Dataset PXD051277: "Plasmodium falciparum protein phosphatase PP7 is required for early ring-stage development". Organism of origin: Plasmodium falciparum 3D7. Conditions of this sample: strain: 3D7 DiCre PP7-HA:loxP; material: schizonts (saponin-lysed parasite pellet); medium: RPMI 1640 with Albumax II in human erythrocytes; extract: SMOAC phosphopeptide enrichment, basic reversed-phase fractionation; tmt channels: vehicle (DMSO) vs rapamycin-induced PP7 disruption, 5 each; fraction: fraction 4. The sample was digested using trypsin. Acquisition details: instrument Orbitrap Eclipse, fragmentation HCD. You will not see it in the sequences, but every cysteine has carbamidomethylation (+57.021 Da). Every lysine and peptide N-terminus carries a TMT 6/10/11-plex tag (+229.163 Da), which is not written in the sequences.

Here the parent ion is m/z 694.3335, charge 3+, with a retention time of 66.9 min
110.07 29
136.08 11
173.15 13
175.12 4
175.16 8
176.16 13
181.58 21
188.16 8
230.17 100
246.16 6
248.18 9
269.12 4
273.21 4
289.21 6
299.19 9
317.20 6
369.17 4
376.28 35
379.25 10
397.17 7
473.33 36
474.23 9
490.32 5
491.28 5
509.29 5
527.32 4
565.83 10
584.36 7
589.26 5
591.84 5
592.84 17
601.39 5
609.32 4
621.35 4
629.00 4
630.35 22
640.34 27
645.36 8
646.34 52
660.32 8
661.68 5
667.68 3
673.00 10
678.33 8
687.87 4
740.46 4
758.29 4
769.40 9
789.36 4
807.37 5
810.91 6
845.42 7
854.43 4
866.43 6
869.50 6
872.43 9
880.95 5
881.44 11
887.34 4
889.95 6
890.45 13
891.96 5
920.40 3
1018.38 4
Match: S[Phospho]M[Oxidation]YDEMIERQPK
Match confidence: 0.65
Next best: SM[Oxidation]Y[Phospho]DEMIERQPK (0.30)
The peaks do not settle the modification site.
Species: Plasmodium falciparum
Observed mass: 2079.979 Da
Peak labels, taking the likeliest candidate: 376.28 (y(1)), 473.33 (y(2)), 601.39 (y(3)), 379.25 (y(4)++), 565.83 (y(7)++), 630.35 (y(8)++), 687.87 (y(9)++), 769.40 (y(10)++), 397.17 (b(1)), 584.36 (y(3)-NH3), 740.46 (y(4)-NH3), 869.50 (y(5)-NH3), 621.35 (y(8)-H2O++), 758.29 (b(4)-CH4SO), 887.34 (b(5)-CH4SO), 1018.38 (b(6)-CH4SO), 369.17 (a(1)), 661.68 (precursor-H3PO4+++), 673.00 (precursor-CH4SO+++), 136.08 (Imm-Y), 230.17 (cleaved tag)